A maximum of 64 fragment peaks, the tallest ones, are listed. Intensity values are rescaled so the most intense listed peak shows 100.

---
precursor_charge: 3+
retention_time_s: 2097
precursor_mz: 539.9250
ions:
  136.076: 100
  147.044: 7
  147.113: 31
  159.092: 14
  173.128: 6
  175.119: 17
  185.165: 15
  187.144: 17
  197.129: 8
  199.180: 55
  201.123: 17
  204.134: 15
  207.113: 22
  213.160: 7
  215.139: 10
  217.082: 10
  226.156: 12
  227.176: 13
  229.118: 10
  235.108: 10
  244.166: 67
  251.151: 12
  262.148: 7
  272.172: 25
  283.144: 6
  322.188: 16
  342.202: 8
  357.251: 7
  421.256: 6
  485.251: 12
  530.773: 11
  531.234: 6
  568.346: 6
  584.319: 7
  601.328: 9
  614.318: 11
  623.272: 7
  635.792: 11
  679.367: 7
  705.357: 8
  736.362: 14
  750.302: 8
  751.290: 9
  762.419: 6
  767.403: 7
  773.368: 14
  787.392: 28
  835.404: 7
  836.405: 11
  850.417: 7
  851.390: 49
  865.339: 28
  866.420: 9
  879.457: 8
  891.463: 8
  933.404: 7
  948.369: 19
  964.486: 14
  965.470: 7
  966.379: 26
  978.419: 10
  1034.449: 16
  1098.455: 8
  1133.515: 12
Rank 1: YAIHVTC(cam)GDEDIPK (prob. 0.99)
Elemental formula: C70H108N18O24S | Monoisotopic mass: 1616.7505 Da | Mass error: +1.7 ppm | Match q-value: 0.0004
Fragment matches:
136.076 immonium Y
147.113 y1
207.113 a2
226.156 y2-H2O
235.108 b2
244.166 y2
322.188 AIH internal
357.251 y3
421.256 AIHV internal
485.251 b4
584.319 b5
635.792 y11++
773.368 y7
933.404 y8
1034.449 y9
1133.515 y10

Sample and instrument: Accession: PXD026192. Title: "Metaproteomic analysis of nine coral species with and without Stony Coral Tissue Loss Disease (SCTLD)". Experimental condition: organism: Meandrina meandrites; material: coral nubbin (tissue with skeleton). Proteins were proteolysed with trypsin. Instrument for these spectra: Orbitrap Fusion Lumos.